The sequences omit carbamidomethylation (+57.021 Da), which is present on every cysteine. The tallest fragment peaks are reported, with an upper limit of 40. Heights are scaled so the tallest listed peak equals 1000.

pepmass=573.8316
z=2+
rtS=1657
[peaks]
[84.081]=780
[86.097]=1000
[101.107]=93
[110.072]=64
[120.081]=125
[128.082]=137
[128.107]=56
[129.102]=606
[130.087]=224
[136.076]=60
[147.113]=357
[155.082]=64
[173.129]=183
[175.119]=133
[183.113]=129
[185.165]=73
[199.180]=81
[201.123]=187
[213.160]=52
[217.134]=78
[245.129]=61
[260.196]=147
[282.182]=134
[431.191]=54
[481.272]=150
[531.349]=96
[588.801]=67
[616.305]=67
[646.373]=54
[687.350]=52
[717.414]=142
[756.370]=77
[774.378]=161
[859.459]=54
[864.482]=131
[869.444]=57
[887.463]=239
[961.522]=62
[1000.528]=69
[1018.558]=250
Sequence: KGPFADASLLK
Reliability: 99%
PTMs: none | Formula: C53H87N13O15 | Monoisotopic mass: 1145.6445 Da | Intensity explained: 85% | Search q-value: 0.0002 | Source protein: Small ribosomal subunit protein uS19 (rpsS, B0MGU1) | Protein positions: 7-17 | Stretches of unproven order: none
Fragment assignments: 84.081 = Imm-K-17, 86.097 = Imm-L/I, 101.107 = a1, 120.081 = Imm-F, 129.102 = y1-18, 130.087 = y1-17, 147.113 = y1, 155.082 = int(GP), 173.129 = int(SL-28), 183.113 = int(SL-18), 201.123 = int(SL), 217.134 = int(PF-28), 245.129 = int(PF), 260.196 = y2, 431.191 = int(PFAD), 481.272 = y9(2+), 531.349 = y5, 616.305 = b6, 646.373 = y6, 687.350 = b7, 717.414 = y7, 756.370 = b8-18, 774.378 = b8, 864.482 = y8, 869.444 = b9-18, 887.463 = b9, 961.522 = y9, 1018.558 = y10

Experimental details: The study's record names Anaerostipes caccae and Pseudoramibacter alactolyticus. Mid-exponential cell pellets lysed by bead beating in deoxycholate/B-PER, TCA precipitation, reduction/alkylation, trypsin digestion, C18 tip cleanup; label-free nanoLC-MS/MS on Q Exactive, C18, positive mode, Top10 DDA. Digestion: trypsin. Data were collected with HCD fragmentation on Q Exactive.